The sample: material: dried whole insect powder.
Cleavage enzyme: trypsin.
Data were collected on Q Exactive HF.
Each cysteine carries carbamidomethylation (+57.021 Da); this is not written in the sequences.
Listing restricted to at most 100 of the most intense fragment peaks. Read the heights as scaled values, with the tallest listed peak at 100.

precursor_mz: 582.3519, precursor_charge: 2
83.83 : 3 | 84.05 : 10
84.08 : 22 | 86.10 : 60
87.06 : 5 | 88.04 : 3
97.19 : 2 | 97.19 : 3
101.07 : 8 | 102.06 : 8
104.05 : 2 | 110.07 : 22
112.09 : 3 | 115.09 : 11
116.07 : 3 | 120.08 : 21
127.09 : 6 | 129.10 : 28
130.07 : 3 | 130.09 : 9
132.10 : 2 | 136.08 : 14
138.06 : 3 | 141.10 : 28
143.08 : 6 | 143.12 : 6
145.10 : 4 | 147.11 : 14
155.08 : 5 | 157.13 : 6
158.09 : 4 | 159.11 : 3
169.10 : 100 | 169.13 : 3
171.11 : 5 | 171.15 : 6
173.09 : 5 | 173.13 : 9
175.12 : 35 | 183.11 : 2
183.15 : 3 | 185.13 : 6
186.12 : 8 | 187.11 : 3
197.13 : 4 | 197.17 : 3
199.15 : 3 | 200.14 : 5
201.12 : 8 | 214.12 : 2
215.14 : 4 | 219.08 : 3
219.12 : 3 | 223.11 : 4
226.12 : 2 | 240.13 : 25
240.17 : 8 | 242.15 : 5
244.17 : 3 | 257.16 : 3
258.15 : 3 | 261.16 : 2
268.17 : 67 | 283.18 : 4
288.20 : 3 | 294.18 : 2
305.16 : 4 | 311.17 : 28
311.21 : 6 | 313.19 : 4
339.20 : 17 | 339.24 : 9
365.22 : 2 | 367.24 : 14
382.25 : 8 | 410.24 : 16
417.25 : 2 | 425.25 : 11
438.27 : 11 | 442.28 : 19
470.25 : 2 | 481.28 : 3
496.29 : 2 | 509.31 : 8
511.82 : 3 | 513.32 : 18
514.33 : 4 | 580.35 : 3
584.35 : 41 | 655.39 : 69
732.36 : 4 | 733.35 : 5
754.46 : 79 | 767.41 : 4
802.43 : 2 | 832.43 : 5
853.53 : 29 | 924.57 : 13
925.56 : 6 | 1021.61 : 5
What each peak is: y1 (175.12) | y4 (442.28) | y5 (513.32) | y6 (584.35) | y7 (655.39) | y8 (754.46) | y9 (853.53) | y10 (924.57) | y11 (1021.61) | b2 (143.08) | b3 (240.13) | b4 (311.17) | b5 (410.24) | b6 (509.31) | b7 (580.35) | y1-NH3 (158.09) | y2-NH3 (257.16) | y4-NH3 (425.25) | y5-NH3 (496.29) | a2 (115.09) | a4 (283.18) | a5 (382.25) | internal AAA (214.12) | internal VAA (242.15) | internal PAV (268.17) | internal VAAA (313.19) | internal APAV (339.20) | internal PAVV (367.24) | internal PAVVA (438.27) | immonium R-NH3 (112.09)
Assignment: AAPAVVAAAPAVR
Reliability: firm
Modified residues: none | Protein: Fifth stage nymph cuticle protein NCP-55 (Q7M482) | Residues whose order the peaks leave open: P10-V12